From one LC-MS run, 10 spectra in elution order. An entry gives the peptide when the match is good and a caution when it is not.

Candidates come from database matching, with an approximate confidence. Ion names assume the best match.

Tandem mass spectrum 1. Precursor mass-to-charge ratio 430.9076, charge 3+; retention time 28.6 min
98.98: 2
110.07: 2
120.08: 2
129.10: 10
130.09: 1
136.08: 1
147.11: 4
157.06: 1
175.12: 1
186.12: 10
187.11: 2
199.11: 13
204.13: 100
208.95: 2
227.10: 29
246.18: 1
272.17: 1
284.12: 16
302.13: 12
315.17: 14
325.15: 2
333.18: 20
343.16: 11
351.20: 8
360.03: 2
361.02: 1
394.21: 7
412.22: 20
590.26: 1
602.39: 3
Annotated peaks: y1 147.11, y2 246.18, y6 602.39, b5 590.26, y1-H2O 129.10, y1-NH3 130.09, b4-H2O 412.22
Shortlist:
1. VKDSC[Carbamidomethyl]VGSLVVK (90%)
Modified residues: carbamidomethylation on C5
Calculated monoisotopic mass: 1289.7013 Da
Backbone bonds with an ion: 4 of 11
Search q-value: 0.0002
Residues the ladder does not order: V1-C5, G7-V10

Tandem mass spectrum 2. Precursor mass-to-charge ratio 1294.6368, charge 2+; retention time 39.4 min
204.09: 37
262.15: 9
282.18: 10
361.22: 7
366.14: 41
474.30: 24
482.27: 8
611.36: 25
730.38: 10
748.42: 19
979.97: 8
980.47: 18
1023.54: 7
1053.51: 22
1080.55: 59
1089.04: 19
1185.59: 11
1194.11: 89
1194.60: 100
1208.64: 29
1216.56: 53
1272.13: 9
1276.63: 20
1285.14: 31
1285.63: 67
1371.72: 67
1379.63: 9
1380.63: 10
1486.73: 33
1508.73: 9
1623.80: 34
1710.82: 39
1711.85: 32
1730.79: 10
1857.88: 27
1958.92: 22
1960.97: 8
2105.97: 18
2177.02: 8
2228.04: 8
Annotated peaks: y2 262.15, y3 361.22, y4 474.30, y5 611.36, y6 748.42, y9 1023.54, y10 1080.55, y11 1208.64, y12 1371.72, y13 1486.73, y14 1623.80, y15 1710.82, y16 1857.88, y17 1958.92, y17^2 979.97, y18^2 1053.51, y19 2177.02, y19^2 1089.04, y21^2 1194.11, b5 482.27, b7 730.38, b11 1216.56, b12 1379.63, y21-NH3^2 1185.59, p-H2O^2 1285.14, p-NH3^2 1285.63, internal-PLA 282.18, y17^2 M+1 980.47, b12 M+1 1380.63
Shortlist:
1. AEPLAFTFSHDYKGSTSHHLVSR with an M+1 precursor (99%)
Modified residues: none
Calculated monoisotopic mass: 2586.2615 Da
Backbone bonds with an ion: 17 of 22
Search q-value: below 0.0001
Residues the ladder does not order: A1-E2, P3-L4, S15-S17, S22-R23

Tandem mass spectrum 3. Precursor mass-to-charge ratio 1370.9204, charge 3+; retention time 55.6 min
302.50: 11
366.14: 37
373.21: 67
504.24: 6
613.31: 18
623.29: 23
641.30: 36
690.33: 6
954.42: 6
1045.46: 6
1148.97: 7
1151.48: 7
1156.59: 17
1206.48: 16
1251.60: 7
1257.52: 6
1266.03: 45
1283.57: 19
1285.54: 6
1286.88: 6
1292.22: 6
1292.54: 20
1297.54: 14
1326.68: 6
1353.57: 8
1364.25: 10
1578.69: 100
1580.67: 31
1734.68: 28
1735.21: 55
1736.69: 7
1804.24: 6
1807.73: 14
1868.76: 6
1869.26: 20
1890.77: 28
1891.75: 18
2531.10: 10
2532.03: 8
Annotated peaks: y3 373.21, y6 690.33, y11 1353.57, y13 1578.69, y15 1807.73, y29^2 1734.68, b5 504.24, b6 641.30, b9 954.42, b18^2 1045.46, b20^2 1151.48, b22^2 1266.03, b32^2 1868.76, b6-H2O 623.29, b22-NH3^2 1257.52, a6 613.31, p-H2O^3 1364.25, b32^2 M+1 1869.26
Shortlist:
1. FSPATHPSEGLEENYC[Carbamidomethyl]RNPDNDPQGPWC[Carbamidomethyl]YTTDPEK with an M+2 precursor (75%)

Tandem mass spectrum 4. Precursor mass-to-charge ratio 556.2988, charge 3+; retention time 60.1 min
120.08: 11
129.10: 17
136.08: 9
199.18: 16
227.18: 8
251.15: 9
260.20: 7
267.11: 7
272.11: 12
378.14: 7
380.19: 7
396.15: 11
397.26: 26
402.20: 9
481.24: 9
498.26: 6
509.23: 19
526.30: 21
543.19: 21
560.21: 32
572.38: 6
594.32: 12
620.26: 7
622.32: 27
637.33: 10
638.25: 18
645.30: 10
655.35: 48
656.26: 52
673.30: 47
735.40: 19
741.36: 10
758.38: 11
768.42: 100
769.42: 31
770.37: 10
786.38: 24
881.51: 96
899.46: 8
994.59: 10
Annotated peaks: y2 260.20, y3 397.26, y4 526.30, y5 655.35, y6 768.42, y7 881.51, y8 994.59, b2 272.11, b5 560.21, b6 673.30, b7 786.38, b8 899.46, y1-H2O 129.10, y5-H2O 637.33, b5-NH3 543.19, b9-NH3^2 498.26, a6 645.30, a7 758.38, internal-LI-CO 199.18, internal-LI 227.18, internal-HL 251.15, internal-EH 267.11, internal-EEH-H2O 378.14, internal-EHL 380.19, internal-EEH 396.15, internal-SSNL 402.20
Shortlist:
1. C[Pyro-carbamidomethyl]KSSNLIILEEHLK (75%)

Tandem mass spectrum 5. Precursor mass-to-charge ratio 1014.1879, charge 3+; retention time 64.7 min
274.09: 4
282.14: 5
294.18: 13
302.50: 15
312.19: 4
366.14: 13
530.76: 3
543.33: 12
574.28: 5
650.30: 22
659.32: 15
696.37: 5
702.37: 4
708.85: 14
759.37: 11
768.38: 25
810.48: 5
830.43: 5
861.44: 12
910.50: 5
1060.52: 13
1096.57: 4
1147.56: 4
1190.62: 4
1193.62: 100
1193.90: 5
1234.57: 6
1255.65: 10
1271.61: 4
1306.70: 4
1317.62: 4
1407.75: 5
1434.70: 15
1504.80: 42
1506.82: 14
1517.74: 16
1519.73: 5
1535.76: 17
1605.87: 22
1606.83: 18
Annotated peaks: y17^2 861.44, b14 1317.62, b16 1517.74
Shortlist:
1. MPDASLTSSVLSGASLTDSTSSATLSIPDVK with an M+2 precursor (35%)

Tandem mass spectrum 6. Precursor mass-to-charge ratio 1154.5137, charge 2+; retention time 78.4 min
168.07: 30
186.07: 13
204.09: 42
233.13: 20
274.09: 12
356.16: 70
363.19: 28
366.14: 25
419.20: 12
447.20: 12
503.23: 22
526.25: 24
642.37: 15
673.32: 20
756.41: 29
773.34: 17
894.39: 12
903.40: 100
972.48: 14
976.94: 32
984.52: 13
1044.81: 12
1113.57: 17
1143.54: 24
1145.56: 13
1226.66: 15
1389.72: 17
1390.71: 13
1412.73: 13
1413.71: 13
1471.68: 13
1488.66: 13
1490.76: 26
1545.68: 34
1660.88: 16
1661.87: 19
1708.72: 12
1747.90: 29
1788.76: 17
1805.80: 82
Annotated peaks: y3 363.19, y4 526.25, y5 673.32, y8 972.48, y10 1143.54, y13 1488.66, y14 1545.68, y14^2 773.34, y16 1805.80, y16^2 903.40, y17^2 976.94, b3 356.16, b4 503.23, y16-NH3 1788.76, y16-H2O^2 894.39
Shortlist:
1. C[Pyro-carbamidomethyl]VLFPYGGC[Carbamidomethyl]QGNGNKFYSEK (70%)

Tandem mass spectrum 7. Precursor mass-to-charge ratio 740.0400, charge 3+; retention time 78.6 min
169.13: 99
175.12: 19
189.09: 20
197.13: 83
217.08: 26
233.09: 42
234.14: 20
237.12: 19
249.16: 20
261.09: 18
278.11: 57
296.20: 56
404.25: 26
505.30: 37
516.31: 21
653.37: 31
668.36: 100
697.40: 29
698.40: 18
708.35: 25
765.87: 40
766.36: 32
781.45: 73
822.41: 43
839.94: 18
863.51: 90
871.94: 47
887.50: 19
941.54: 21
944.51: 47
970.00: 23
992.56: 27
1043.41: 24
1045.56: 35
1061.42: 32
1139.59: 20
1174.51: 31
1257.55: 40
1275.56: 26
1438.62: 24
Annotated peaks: y1 175.12, y13^2 708.35, y14^2 765.87, b15^2 822.41, b16^2 871.94
Shortlist:
1. MRQIASDSPHASPKHVDANR with an M+1 precursor (70%)

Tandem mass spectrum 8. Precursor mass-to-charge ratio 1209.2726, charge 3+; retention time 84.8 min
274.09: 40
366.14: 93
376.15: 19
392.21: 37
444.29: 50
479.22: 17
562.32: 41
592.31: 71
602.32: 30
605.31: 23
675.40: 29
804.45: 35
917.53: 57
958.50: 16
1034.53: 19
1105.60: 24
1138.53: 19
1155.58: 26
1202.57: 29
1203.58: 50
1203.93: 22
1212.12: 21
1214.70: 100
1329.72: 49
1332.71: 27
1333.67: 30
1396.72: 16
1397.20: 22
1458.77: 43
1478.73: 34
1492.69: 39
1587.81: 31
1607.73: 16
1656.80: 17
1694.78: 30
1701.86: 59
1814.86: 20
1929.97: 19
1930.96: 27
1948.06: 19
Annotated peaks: y4 444.29, y9 1034.53, y12 1332.71, y14^2 804.45, y21^2 1155.58, y22^2 1212.12, y25^2 1397.20, y26^2 1478.73, b10 1203.58, b20-H2O^2 1138.53
Shortlist:
1. DKAQNLYQELLTQ[Deamidated]EGQASFQGLKDNVFDGLVR (15%)
2. DKAQNLYQELLTQEGQ[Deamidated]ASFQGLKDNVFDGLVR (15%)
3. DKAQNLYQELLTQEGQASFQ[Deamidated]GLKDNVFDGLVR (15%)
Too few site-determining ions to place the modification firmly.

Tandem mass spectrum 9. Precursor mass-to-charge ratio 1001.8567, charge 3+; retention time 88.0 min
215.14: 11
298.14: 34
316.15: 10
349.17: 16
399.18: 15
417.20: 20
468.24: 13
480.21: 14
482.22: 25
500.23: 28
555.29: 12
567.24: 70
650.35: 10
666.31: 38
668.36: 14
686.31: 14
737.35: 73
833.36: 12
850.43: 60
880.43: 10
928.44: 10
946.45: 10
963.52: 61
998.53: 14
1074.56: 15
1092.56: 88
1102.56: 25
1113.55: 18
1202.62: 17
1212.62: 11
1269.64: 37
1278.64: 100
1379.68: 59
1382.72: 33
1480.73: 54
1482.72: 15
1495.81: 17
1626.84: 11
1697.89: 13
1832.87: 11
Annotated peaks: y4 555.29, y8 998.53, y9 1113.55, y10 1212.62, y11 1269.64, y12 1382.72, y13 1495.81, y14 1626.84, y15 1697.89, y20^2 1102.56, y22^2 1202.62, b5-H2O 468.24
Shortlist:
1. AALTELSLGSAYQAMILGVDSKN[Deamidated]IFNFK with an M+1 precursor (90%)
Modified residues: deamidation on N23
Calculated monoisotopic mass: 3001.5471 Da
Backbone bonds with an ion: 11 of 27
Residues the ladder does not order: A1-L6, S7-L8, G9-Q13, S21-I24, F25-K28

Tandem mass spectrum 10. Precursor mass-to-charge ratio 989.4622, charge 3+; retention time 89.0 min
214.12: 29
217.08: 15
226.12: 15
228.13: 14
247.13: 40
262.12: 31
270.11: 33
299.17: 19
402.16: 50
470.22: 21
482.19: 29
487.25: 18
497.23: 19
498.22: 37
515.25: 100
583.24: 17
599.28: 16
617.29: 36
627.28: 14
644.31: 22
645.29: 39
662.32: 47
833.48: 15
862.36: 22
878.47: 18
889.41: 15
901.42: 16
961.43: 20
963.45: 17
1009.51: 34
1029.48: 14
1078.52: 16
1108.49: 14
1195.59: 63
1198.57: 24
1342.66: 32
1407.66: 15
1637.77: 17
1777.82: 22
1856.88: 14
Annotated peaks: no assignments
Shortlist: no confident match

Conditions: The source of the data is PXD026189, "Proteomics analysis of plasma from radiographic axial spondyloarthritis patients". Sample source (organism): Homo sapiens. Conditions of this sample: material: depleted plasma; treatment: adalimumab; clinical group: axial spondyloarthritis, responder. Enzyme used for proteolysis: trypsin. The spectra were recorded on Q Exactive HF.